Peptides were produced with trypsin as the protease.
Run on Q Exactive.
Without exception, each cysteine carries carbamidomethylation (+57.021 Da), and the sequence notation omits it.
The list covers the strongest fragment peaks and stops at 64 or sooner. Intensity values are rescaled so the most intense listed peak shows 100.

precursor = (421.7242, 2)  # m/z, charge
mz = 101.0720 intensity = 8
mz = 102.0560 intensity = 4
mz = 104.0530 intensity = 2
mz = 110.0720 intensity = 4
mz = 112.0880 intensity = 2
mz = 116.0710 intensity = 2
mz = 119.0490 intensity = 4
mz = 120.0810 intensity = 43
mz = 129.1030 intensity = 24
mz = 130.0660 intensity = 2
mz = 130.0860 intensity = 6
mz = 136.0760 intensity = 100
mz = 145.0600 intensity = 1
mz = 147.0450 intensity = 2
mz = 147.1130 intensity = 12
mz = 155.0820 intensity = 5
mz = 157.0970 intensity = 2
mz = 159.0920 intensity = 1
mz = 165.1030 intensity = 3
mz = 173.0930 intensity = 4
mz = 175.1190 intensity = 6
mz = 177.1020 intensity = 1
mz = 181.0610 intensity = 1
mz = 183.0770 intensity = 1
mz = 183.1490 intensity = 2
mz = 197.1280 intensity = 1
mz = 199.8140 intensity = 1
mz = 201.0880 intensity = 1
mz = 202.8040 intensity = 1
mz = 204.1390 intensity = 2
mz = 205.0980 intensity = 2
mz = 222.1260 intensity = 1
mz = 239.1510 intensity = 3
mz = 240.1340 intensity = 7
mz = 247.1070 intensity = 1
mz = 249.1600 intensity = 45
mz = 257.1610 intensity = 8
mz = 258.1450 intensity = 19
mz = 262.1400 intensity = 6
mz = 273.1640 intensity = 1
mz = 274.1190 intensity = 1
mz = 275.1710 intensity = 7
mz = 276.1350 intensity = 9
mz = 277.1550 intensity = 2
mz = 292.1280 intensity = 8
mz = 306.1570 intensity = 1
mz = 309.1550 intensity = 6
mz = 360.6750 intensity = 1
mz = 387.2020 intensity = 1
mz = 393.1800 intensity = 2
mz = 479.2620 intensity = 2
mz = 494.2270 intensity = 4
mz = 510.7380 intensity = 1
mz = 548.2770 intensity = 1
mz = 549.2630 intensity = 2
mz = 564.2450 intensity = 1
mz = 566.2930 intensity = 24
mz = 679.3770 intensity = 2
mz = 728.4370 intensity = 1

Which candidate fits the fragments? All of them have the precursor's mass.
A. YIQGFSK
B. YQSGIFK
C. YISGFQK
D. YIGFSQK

C fits best. Ion matches (b and y): 4 for A, 4 for B, 7 for C and 5 for D.

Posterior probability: 98%
Peak assignments: immonium Y 136.0760 | a2 249.1600 | immonium F 120.0810 | y5 566.2930 | y1-H2O 129.1030 | y2-NH3 258.1450 | y1 147.1130 | int(FQ) 276.1350 | immonium Q 101.0720 | y2-H2O 257.1610 | int(SGF) 292.1280 | y4++ 240.1340 | y2 275.1710 | y1-NH3 130.0860 | y4 479.2620 | int(GF) 205.0980 | y6 679.3770 | y5-NH3 549.2630 | b2 277.1550 | int(SGF-H2O) 274.1190 | int(GF-CO) 177.1020 | int(SG) 145.0600 | y5-H2O 548.2770